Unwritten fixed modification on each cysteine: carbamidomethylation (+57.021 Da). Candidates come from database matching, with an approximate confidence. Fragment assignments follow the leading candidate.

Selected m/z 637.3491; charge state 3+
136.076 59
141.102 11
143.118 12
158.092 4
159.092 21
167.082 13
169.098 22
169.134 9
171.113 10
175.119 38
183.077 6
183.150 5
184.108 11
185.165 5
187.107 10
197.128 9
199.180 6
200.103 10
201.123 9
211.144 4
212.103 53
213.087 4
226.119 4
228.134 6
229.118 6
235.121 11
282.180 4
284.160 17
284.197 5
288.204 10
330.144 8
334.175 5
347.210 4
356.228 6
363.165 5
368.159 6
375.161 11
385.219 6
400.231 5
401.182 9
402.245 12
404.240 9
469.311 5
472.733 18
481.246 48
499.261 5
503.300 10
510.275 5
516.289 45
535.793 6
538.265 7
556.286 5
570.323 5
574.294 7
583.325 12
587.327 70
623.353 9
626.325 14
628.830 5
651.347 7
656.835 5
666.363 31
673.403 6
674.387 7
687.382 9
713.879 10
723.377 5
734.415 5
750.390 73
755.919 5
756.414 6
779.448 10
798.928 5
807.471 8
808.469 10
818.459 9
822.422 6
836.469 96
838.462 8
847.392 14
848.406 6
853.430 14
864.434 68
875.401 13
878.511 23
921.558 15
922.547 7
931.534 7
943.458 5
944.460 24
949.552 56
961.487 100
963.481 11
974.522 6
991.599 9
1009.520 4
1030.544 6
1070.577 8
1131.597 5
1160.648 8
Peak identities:
  175.119 y1
  288.204 y2
  402.245 y3
  516.289 y4
  587.327 y5
  750.390 y6
  864.434 y7
  961.487 y8
  481.246 y8^2
  1131.597 y10
  356.228 b4
  503.300 b5
  666.363 b6
  779.448 b7
  836.469 b8
  949.552 b9
  1160.648 b11
  158.092 y1-NH3
  385.219 y3-NH3
  499.261 y4-NH3
  944.460 y8-NH3
  472.733 y8-NH3^2
  169.098 b2-NH3
  282.180 b3-NH3
  141.102 b3-H2O^2
  818.459 b8-H2O
  931.534 b9-H2O
  808.469 a8
  921.558 a9
  143.118 GI-CO internal
  171.113 GI internal
  183.150 LP-CO internal
  184.108 PN-CO internal
  211.144 LP internal
  212.103 PN internal
  228.134 NL internal
  284.197 LGL internal
  334.175 YLG internal
  368.159 GFY internal
  136.076 imm. Y
Match: KGIGFYLGLPNYANNLR
Chance of being right: 99%
PTMs: none
Chemical formula: C89H136N24O23
Theoretical neutral mass: 1909.0210 Da
Mass error: +2.3 ppm
Taxon: Frankia alni
Residues whose order the peaks leave open: K1-G4

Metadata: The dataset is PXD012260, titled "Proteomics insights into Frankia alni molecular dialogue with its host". The sample was taken from Frankia alni ACN14a. Peptides were generated by digestion with trypsin. What were the spectra measured on? Q Exactive.